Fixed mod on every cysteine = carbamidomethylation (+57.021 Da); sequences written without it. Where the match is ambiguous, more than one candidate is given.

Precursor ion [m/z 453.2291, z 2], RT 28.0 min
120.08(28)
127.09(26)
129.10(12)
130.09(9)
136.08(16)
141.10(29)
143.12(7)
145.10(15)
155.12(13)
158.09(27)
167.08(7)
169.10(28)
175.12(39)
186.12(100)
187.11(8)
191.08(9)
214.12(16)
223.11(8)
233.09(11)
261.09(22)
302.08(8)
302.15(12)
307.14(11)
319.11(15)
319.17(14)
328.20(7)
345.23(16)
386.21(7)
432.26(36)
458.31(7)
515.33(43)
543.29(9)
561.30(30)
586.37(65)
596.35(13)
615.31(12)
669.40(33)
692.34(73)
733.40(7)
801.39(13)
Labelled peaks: 175.12 = y1 | 319.17 = y3 | 432.26 = y4 | 561.30 = y5 | 692.34 = y6 | 214.12 = b2 | 158.09 = y1-NH3 | 302.15 = y3-NH3 | 543.29 = y5-H2O | 186.12 = a2 | 233.09 = internal-ME-CO | 261.09 = internal-ME
Interpretation: NVMELSGR (almost certain, 99%)
Modified residues: none; Formula: C36H64N12O13S; Explained intensity: 45%; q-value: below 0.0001; Precursor neutral mass: 904.444 Da; Residues the ladder does not order: N1-V2, S6-G7
Likely also present: ATM[Oxidation]AGLGLR, 2+, precursor 453.25. Ions: 345.23 = y3 | 458.31 = y4 | 515.33 = y5 | 586.37 = y6 | 733.40 = y7

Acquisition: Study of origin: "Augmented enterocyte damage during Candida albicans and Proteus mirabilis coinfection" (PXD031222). The study covers Candida albicans and Proteus mirabilis HI4320. Conditions of this sample: strain: HI4320; medium: KBM cell culture medium; treatment: none (unconditioned medium); time: 5 h. Cleaved with trypsin. For these measurements the instrument was Q Exactive HF.